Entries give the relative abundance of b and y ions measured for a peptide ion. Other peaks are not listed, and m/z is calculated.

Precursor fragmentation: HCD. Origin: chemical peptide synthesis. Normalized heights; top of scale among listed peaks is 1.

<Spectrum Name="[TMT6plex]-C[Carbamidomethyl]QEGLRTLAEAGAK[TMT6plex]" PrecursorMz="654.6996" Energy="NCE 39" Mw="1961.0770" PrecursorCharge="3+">
<mz>575.371 504.334 376.276 658.398 694.364 647.302 775.451 390.201 487.258 817.408 704.414 518.259 704.323 786.949 447.313 888.535 758.393 989.583 722.920 537.782 729.882 793.912 594.324 1387.720 573.346</mz>
<ab>1.000 0.910 0.710 0.680 0.520 0.510 0.510 0.390 0.380 0.340 0.330 0.290 0.290 0.270 0.240 0.220 0.190 0.170 0.160 0.130 0.100 0.100 0.090 0.070 0.060</ab>
<assignment>"y4" "y3" "y1" "y11^2+" "b10^2+" "b3" "y6" "b1" "b6^2+" "b5" "y5" "b2" "b4" "y13^2+" "y2" "y7" "b12^2+" "y8" "y12^2+" "b7^2+" "b11^2+" "b13^2+" "b8^2+" "b10" "y9^2+"</assignment>
</Spectrum>

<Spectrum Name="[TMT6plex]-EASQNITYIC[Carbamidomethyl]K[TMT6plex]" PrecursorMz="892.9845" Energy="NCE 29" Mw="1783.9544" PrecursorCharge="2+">
<mz>536.306 913.501 359.213 872.468 759.383 649.390 430.250 376.276 812.454 973.515 517.282 1249.663 645.341 1136.578 1426.756 1026.586 1140.628 1355.719 1268.687 1409.693</mz>
<ab>1.000 0.930 0.750 0.740 0.590 0.570 0.550 0.520 0.500 0.380 0.360 0.350 0.330 0.320 0.260 0.220 0.220 0.210 0.120 0.110</ab>
<assignment>"y2" "y5" "b1" "b6" "b5" "y3" "b2" "y1" "y4" "b7" "b3" "b9" "b4" "b8" "y10" "y6" "y7" "y9" "y8" "b10"</assignment>
</Spectrum>

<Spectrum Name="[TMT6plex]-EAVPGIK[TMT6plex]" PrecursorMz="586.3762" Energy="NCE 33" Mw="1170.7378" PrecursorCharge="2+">
<mz>643.434 529.318 430.250 359.213 376.276 742.502 813.540 546.381 796.477 322.221 683.393 489.360 626.371</mz>
<ab>1.000 0.920 0.490 0.280 0.240 0.070 0.070 0.050 0.040 0.030 0.030 0.020 0.010</ab>
<assignment>"y4" "b3" "b2" "b1" "y1" "y5" "y6" "y3" "b6" "y4^2+" "b5" "y2" "b4"</assignment>
</Spectrum>

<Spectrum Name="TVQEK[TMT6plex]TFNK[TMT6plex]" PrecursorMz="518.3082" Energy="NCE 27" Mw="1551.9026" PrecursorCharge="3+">
<mz>676.901 490.319 612.871 637.387 548.350 738.435 201.123 376.276 458.769 408.245 329.182</mz>
<ab>1.000 0.760 0.530 0.390 0.330 0.310 0.280 0.180 0.170 0.110 0.090</ab>
<assignment>"y7^2+" "y2" "y6^2+" "y3" "y5^2+" "y4" "b2" "y1" "b6^2+" "b5^2+" "b3"</assignment>
</Spectrum>

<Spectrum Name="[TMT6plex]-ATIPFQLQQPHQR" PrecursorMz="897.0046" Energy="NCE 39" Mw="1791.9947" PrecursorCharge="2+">
<mz>402.255 301.207 515.339 1278.670 537.289 175.119 887.519 793.406 906.490 303.178 665.348 1181.617 1492.802 1034.549 1128.661 1391.754 440.236 1000.603 1256.720 1618.890</mz>
<ab>1.000 0.420 0.400 0.350 0.220 0.120 0.080 0.060 0.060 0.050 0.050 0.040 0.040 0.030 0.030 0.030 0.020 0.020 0.020 0.010</ab>
<assignment>"b2" "b1" "b3" "y10" "y4" "y1" "b6" "y6" "y7" "y2" "y5" "y9" "y12" "y8" "b8" "y11" "y3" "b7" "b9" "b12"</assignment>
</Spectrum>

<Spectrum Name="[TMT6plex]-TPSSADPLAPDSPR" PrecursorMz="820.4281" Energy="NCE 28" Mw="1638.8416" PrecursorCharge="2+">
<mz>852.457 788.399 331.218 359.204 1309.638 571.283 1069.573 1281.652 272.172 655.323 175.119 673.372 998.536 602.335 642.321 967.484 515.303 1038.521</mz>
<ab>1.000 0.890 0.490 0.410 0.140 0.070 0.070 0.070 0.040 0.040 0.030 0.030 0.030 0.020 0.020 0.020 0.010 0.010</ab>
<assignment>"y8" "b6" "b1" "y3" "y13" "y5" "b9" "b11" "y2" "y13^2+" "y1" "b5" "b8" "b4" "y6" "y9" "b3" "y10"</assignment>
</Spectrum>

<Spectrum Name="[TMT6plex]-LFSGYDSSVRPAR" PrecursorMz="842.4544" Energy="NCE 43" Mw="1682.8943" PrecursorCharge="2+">
<mz>343.254 343.209 175.119 912.466 490.323 634.376 577.355 772.442 797.440 999.498 1086.531 671.354 1509.790 386.725</mz>
<ab>1.000 0.560 0.410 0.380 0.350 0.240 0.190 0.120 0.120 0.120 0.120 0.070 0.070 0.060</ab>
<assignment>"b1" "y3" "y1" "b6" "b2" "b4" "b3" "y7" "b5" "b7" "b8" "b10^2+" "b12" "y7^2+"</assignment>
</Spectrum>

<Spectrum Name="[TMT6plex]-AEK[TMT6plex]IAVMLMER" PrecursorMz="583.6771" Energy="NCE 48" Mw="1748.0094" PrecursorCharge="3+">
<mz>486.318 175.119 535.852 450.800 394.258 601.373 430.250 301.207 849.432 679.327 548.286 304.162 778.395 435.202 962.516 660.391 787.508 971.629 657.915 1070.697</mz>
<ab>1.000 0.800 0.600 0.300 0.260 0.260 0.180 0.160 0.110 0.090 0.080 0.070 0.070 0.060 0.050 0.030 0.030 0.030 0.020 0.020</ab>
<assignment>"b5^2+" "y1" "b6^2+" "b4^2+" "b3^2+" "b7^2+" "b2" "b1" "y7" "y5" "y4" "y2" "y6" "y3" "y8" "y9^2+" "b3" "b5" "b8^2+" "b6"</assignment>
</Spectrum>

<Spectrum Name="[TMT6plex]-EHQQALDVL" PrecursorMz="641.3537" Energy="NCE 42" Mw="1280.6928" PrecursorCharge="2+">
<mz>376.698 496.272 412.217 624.330 359.213 752.389 526.272 823.426 231.170 1051.537 132.102 468.759 936.510</mz>
<ab>1.000 0.620 0.430 0.420 0.230 0.100 0.070 0.060 0.040 0.040 0.020 0.010 0.010</ab>
<assignment>"b4^2+" "b2" "b5^2+" "b3" "b1" "b4" "b7^2+" "b5" "y2" "b7" "y1" "b6^2+" "b6"</assignment>
</Spectrum>

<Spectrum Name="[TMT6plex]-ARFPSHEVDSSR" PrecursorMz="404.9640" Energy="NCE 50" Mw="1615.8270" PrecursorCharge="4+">
<mz>175.119 229.158 349.183 301.207 464.210 262.151 394.734 351.218 457.308 788.462 302.692 563.278</mz>
<ab>1.000 0.760 0.460 0.270 0.210 0.130 0.100 0.070 0.070 0.070 0.060 0.050</ab>
<assignment>"y1" "b2^2+" "y3" "b1" "y4" "y2" "b5^2+" "b4^2+" "b2" "b5" "b3^2+" "y5"</assignment>
</Spectrum>

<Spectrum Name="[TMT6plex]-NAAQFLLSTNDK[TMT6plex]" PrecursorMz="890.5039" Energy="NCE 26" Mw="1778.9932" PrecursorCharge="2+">
<mz>376.276 793.425 874.498 614.346 987.582 486.287 761.414 906.509 1404.732 415.250 344.213 1019.593 1166.662 706.393 605.346 1294.720 1365.758 1074.615 491.303 1436.795 1175.662 1289.705</mz>
<ab>1.000 0.570 0.440 0.390 0.390 0.360 0.350 0.350 0.310 0.290 0.260 0.260 0.210 0.180 0.140 0.140 0.120 0.110 0.100 0.080 0.030 0.030</ab>
<assignment>"y1" "y5" "b6" "b4" "b7" "b3" "b5" "y6" "b11" "b2" "b1" "y7" "y8" "y4" "y3" "y9" "y10" "b8" "y2" "y11" "b9" "b10"</assignment>
</Spectrum>

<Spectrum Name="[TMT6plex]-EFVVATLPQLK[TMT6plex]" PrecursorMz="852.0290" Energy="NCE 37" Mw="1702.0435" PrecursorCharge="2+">
<mz>714.471 359.213 506.281 605.350 376.276 704.418 489.360 775.455 876.503 999.640 827.555 928.603 1098.708 989.587 617.418 1197.777 1344.845 1214.698</mz>
<ab>1.000 0.630 0.600 0.600 0.500 0.370 0.270 0.270 0.250 0.140 0.120 0.110 0.100 0.090 0.040 0.030 0.020 0.010</ab>
<assignment>"y4" "b1" "b2" "b3" "y1" "b4" "y2" "b5" "b6" "y7" "y5" "y6" "y8" "b7" "y3" "y9" "y10" "b9"</assignment>
</Spectrum>

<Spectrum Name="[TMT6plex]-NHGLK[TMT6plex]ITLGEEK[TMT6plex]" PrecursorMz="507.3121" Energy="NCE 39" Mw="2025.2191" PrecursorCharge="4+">
<mz>269.650 336.883 241.140 505.318 691.382 376.276 504.821 344.213 538.294 326.192 804.466 481.272 634.361 561.363 905.514 374.578 611.887 651.378 317.684 688.432 696.940 408.261 464.962</mz>
<ab>1.000 0.900 0.800 0.620 0.530 0.520 0.480 0.410 0.400 0.210 0.160 0.150 0.140 0.100 0.080 0.070 0.070 0.070 0.030 0.030 0.030 0.010 0.010</ab>
<assignment>"b3^2+" "b5^3+" "b2^2+" "y2" "y4" "y1" "b5^2+" "b1" "b3" "b4^2+" "y5" "b2" "y3" "b6^2+" "y6" "b6^3+" "b7^2+" "b4" "y3^2+" "y8^2+" "b9^2+" "b7^3+" "b9^3+"</assignment>
</Spectrum>